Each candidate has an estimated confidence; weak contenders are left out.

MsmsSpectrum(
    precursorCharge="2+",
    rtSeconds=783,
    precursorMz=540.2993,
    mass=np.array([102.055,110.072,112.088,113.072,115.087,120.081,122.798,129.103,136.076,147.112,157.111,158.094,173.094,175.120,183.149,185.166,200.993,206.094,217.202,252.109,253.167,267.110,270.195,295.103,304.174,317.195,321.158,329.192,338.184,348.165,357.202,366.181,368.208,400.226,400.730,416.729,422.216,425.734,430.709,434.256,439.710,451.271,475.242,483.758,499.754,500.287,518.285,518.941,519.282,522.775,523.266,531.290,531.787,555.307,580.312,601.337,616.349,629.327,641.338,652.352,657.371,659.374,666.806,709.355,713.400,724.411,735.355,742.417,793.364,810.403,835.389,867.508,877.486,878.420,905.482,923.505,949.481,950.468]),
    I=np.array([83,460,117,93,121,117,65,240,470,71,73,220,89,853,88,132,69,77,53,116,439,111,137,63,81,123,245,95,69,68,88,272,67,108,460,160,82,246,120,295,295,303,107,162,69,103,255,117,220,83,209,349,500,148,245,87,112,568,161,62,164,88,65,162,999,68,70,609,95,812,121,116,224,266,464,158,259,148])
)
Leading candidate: IRTEEIYR [99%]
Modified residues: none; Elemental formula: C47H78N14O15; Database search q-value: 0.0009; Neutral mass: 1078.584 Da; Cleavage: one end was not made by the enzyme
Annotated peaks: 175.120 [y1], 810.403 [y6], 742.417 [b6], 629.327 [b5], 531.787 [p-NH3^2], 136.076 [imm. Y], 905.482 [b7], 253.167 [b2-NH3], 531.290 [p-H2O^2], 451.271 [y3], 949.481 [y7-NH3], 580.312 [y4], 321.158 [y2-NH3], 877.486 [a7], 158.094 [y1-NH3], 483.758 [y7^2], 709.355 [y5], 270.195 [b2], 112.088 [imm. R-NH3], 475.242 [y7-NH3^2], 500.287 [b4], 601.337 [a5], 102.055 [imm. E], 157.111 [y1-H2O], 338.184 [y2], 724.411 [b6-H2O]

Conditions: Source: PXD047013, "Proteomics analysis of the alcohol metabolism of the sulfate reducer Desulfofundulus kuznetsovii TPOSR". The origin of the sample is Desulfofundulus sp. TPOSR. Experimental condition: strain: TPOSR (DSM 110707); genome: GCF_011393055.1; material: cells; treatment: methanol (20 mM) as electron donor; time: mid-exponential phase. Protein cleavage by trypsin. MS/MS on Orbitrap Exploris 480, fragmentation by HCD.